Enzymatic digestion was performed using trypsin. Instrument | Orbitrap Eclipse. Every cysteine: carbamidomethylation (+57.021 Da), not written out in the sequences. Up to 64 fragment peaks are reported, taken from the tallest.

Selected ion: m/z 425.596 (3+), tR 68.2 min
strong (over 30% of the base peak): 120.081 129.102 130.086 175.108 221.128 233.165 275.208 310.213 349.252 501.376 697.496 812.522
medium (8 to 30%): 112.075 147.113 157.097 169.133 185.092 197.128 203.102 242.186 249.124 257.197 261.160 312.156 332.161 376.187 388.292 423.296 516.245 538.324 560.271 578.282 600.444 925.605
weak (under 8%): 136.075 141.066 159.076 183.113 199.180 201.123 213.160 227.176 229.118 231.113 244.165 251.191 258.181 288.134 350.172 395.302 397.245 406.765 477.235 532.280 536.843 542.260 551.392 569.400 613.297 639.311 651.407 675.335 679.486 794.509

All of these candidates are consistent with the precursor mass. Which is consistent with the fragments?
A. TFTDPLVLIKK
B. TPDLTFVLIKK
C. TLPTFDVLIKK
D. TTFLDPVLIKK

D (TTFLDPVLIKK).

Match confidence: secure, 99%
Peak identities:
mz,ion
147.113,y1
275.208,y2
388.292,y3
501.376,y4
251.191,y4++
600.444,y5
697.496,y6
349.252,y6++
812.522,y7
406.765,y7++
925.605,y8
536.843,y9++
203.102,b2
350.172,b3
578.282,b5
675.335,b6
129.102,y1-H2O
130.086,y1-NH3
257.197,y2-H2O
258.181,y2-NH3
794.509,y7-H2O
185.092,b2-H2O
332.161,b3-H2O
560.271,b5-H2O
175.108,a2
169.133,int(PV-CO)
197.128,int(PV)
199.180,int(LI-CO)
201.123,int(LD-CO)
213.160,int(VL)
221.128,int(TF-CO)
227.176,int(LI)
229.118,int(LD)
231.113,int(TF-H2O)
233.165,int(FL-CO)
242.186,int(IK)
249.124,int(TF)
261.160,int(FL)
310.213,int(PVL)
312.156,int(DPV)
376.187,int(FLD)
423.296,int(PVLI)
477.235,int(TFLD)
551.392,int(PVLIK)
120.081,immonium F